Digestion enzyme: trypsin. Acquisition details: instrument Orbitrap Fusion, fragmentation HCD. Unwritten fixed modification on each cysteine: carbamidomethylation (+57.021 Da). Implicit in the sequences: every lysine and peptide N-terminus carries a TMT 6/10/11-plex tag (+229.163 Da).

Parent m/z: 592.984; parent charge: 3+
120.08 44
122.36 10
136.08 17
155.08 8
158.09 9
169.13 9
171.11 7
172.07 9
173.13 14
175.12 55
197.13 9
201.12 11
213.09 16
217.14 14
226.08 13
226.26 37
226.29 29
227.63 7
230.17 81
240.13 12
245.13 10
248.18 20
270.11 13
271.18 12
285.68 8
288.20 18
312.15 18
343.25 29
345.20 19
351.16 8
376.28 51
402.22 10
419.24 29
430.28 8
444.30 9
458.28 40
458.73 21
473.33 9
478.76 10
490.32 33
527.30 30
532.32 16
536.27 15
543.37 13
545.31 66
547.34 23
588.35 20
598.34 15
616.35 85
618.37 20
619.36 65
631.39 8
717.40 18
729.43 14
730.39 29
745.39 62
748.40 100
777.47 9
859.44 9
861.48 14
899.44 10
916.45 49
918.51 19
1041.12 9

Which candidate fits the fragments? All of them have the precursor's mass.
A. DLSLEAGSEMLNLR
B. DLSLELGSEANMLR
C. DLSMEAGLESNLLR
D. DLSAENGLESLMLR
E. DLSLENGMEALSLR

Answer: D, DLSAENGLESLMLR.

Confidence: 99%
Annotated peaks: 175.12 y1 | 288.20 y2 | 419.24 y3 | 532.32 y4 | 619.36 y5 | 748.40 y6 | 861.48 y7 | 918.51 y8 | 345.20 b1 | 458.28 b2 | 545.31 b3 | 616.35 b4 | 745.39 b5 | 859.44 b6 | 916.45 b7 | 158.09 y1-NH3 | 271.18 y2-NH3 | 402.22 y3-NH3 | 730.39 y6-H2O | 527.30 b3-H2O | 598.34 b4-H2O | 430.28 a2 | 717.40 a5 | 171.11 internal GL | 172.07 internal NG | 173.13 internal LS-CO | 201.12 internal LS | 217.14 internal LM-CO | 245.13 internal LM | 230.17 tag ion